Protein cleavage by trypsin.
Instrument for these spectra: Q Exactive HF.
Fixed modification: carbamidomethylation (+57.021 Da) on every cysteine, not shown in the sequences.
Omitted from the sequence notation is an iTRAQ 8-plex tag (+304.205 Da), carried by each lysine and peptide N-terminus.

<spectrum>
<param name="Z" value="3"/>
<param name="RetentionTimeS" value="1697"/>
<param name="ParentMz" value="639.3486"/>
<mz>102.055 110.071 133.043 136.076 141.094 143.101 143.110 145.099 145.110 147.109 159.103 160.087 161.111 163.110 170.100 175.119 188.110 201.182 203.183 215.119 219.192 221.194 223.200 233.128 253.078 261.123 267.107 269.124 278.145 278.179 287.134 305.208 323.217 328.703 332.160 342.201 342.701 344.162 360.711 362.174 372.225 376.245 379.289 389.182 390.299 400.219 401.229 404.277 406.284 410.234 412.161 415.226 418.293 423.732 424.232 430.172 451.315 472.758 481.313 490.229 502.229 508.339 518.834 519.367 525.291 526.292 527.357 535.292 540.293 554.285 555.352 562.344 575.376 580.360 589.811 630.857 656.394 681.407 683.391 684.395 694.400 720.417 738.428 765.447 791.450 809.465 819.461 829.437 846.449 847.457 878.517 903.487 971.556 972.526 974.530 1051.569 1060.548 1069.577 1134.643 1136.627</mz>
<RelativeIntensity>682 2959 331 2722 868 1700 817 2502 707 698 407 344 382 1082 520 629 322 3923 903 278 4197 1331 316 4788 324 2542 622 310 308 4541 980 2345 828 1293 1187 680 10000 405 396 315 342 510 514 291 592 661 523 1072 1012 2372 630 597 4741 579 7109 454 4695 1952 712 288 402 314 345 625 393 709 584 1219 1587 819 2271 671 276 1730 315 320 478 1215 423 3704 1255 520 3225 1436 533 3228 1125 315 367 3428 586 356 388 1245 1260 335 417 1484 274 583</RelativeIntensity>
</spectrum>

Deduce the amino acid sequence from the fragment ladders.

For the precursor at m/z 639.3486 in charge state 3+, the neutral mass is 1915.024 Da.

y ladder, read from the C-terminal end, beginning with water plus a proton (19.018):
y1 451.315: +432.297 = K(+304.21)
y2 580.360: +129.045 = E
y3 681.407: +101.047 = T
y4 738.428: +57.021 = G
y5 809.465: +71.037 = A
y6 972.526: +163.061 = Y
y7 1069.577: +97.051 = P
Interval from the last y ion to the full peptide (MH+): 846.45 = an unresolved gap

For the b series, read from the N-terminus and start from a proton (1.007):
b1 418.293: +417.286 = L/I with the terminal +304.21
b2 555.352: +137.059 = H
b3 684.395: +129.043 = E
b4 847.457: +163.062 = Y

It matches IHEYPYAGTEK, which is 1915.030 Da by calculation. Caveat: nothing in these steps tells L from I.

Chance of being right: 99%
Peak identities:
* 451.315 = y1
* 580.360 = y2
* 681.407 = y3
* 738.428 = y4
* 809.465 = y5
* 972.526 = y6
* 1069.577 = y7
* 535.292 = y7++
* 418.293 = b1
* 555.352 = b2
* 278.179 = b2++
* 684.395 = b3
* 342.701 = b3++
* 847.457 = b4
* 424.232 = b4++
* 472.758 = b5++
* 554.285 = b6++
* 589.811 = b7++
* 562.344 = y2-H2O
* 720.417 = y4-H2O
* 360.711 = y4-H2O++
* 791.450 = y5-H2O
* 1051.569 = y7-H2O
* 526.292 = y7-H2O++
* 415.226 = b4-H2O++
* 390.299 = a1
* 527.357 = a2
* 656.394 = a3
* 819.461 = a4
* 233.128 = YP-CO internal
* 261.123 = YP internal
* 267.107 = HE internal
* 332.160 = PYA internal
* 389.182 = PYAG internal
* 412.161 = HEY-H2O internal
* 430.172 = HEY internal
* 490.229 = PYAGT internal
* 102.055 = E immonium
* 110.071 = H immonium
* 136.076 = Y immonium
* 305.208 = whole tag